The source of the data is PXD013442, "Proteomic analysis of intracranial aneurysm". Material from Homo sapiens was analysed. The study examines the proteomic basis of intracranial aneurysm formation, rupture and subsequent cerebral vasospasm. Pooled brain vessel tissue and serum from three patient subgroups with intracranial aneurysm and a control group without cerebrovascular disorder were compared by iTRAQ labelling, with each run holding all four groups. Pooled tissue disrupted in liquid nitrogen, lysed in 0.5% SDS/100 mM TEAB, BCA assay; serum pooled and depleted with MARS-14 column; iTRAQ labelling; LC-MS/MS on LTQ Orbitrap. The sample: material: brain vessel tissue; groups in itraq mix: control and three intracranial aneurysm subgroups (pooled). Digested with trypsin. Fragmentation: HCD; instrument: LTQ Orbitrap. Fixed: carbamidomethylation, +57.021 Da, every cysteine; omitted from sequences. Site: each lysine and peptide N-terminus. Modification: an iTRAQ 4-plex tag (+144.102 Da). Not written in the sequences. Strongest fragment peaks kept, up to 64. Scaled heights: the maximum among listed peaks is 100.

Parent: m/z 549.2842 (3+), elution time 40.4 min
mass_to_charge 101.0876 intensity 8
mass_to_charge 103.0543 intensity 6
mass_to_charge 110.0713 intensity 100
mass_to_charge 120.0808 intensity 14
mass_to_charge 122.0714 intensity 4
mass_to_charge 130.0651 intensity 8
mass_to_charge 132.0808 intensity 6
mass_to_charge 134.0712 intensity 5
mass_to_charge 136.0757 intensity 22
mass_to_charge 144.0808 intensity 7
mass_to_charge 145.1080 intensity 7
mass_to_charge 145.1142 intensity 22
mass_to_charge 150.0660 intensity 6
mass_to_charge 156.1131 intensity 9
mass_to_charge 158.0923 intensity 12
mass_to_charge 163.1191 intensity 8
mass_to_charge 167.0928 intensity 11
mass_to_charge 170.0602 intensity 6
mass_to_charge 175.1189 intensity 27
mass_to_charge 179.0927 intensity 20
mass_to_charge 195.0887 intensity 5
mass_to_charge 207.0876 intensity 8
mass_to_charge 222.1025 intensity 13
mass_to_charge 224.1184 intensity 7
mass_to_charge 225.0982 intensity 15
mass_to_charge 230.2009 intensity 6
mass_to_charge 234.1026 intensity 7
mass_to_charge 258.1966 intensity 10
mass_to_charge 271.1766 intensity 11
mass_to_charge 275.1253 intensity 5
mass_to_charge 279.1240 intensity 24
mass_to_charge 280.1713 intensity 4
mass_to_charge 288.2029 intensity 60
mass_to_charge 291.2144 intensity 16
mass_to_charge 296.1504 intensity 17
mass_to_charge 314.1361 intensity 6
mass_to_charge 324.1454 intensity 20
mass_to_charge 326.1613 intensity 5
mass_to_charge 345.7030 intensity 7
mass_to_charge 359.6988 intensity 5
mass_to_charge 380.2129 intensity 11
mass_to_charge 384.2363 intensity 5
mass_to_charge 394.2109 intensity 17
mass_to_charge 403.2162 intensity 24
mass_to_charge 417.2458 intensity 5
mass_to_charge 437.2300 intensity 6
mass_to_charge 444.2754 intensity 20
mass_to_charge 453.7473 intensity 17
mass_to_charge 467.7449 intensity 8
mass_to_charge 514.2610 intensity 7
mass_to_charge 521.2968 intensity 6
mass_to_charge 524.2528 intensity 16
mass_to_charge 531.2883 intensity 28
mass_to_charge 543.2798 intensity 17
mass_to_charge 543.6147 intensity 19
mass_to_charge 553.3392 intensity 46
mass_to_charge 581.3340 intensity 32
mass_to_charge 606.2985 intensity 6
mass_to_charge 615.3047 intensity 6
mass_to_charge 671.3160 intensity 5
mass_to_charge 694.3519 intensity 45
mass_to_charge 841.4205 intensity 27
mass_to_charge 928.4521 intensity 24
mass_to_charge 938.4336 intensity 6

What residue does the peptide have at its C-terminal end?
Arginine (R)

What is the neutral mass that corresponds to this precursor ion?
1644.831 Da, which is the difference m/z − 1.00728 multiplied by 3.

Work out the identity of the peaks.
imm. H at 110.0713 | imm. F at 120.0808 | imm. Y at 136.0757 | whole tag at 145.1080 | y(1)-NH3 at 158.0923 | y(1) at 175.1189 | int HS-H2O at 207.0876 | int HS at 225.0982 | a(1) at 230.2009 | b(1) at 258.1966 | y(2)-NH3 at 271.1766 | int HH at 275.1253 | y(2) at 288.2029 | int WH-CO at 296.1504 | int WH at 324.1454 | b(4)^2 at 359.6988 | b(5)-H2O^2 at 394.2109 | b(5)^2 at 403.2162 | y(3) at 417.2458 | b(2) at 444.2754 | b(6)-H2O^2 at 467.7449 | y(4)-NH3 at 514.2610 | y(8)-H2O^2 at 524.2528 | y(4) at 531.2883 | prec-H2O^3 at 543.2798 | prec-H2O^3 isotope at 543.6147 | a(3) at 553.3392 | b(3) at 581.3340 | b(8)-H2O^2 at 606.2985 | b(8)^2 at 615.3047 | b(9)-NH3^2 at 671.3160 | y(5) at 694.3519 | y(6) at 841.4205 | y(7) at 928.4521

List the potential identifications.
IWHHSFYNELR (firm)